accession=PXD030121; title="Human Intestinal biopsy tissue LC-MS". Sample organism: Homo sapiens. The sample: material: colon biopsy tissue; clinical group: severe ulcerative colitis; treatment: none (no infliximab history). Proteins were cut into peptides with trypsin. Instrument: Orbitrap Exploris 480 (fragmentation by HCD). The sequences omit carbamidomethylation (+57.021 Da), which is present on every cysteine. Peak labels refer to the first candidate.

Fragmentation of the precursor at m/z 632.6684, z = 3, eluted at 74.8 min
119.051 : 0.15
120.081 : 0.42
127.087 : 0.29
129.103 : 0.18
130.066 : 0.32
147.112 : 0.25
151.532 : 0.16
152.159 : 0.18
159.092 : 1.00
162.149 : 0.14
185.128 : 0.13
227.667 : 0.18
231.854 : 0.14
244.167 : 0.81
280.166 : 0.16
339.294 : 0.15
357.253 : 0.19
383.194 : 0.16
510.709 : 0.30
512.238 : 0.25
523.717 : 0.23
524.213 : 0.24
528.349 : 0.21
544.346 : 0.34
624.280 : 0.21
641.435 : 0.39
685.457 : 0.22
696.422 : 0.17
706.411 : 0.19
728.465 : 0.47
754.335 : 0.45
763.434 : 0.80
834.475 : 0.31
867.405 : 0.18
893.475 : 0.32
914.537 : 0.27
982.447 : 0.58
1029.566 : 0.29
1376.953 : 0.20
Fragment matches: 159.09: W immonium; 244.17: y2; 982.45: b10; 728.47: y6; 754.34: b8; 641.44: y5; 1029.57: y8; 914.54: y7; 512.24: b5; 147.11: y1; 528.35: y4; 357.25: y3; 867.41: b9; 129.10: y1-H2O; 383.19: b4
Best match: APDVEGQGLDWSLK(carb)IPK
Estimated probability: 0.90
Formula: C85H134N22O27; Explained intensity: 49%; Backbone bonds with an ion: 11 of 16; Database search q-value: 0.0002; Taxon: Homo sapiens; Measured neutral mass: 1894.983 Da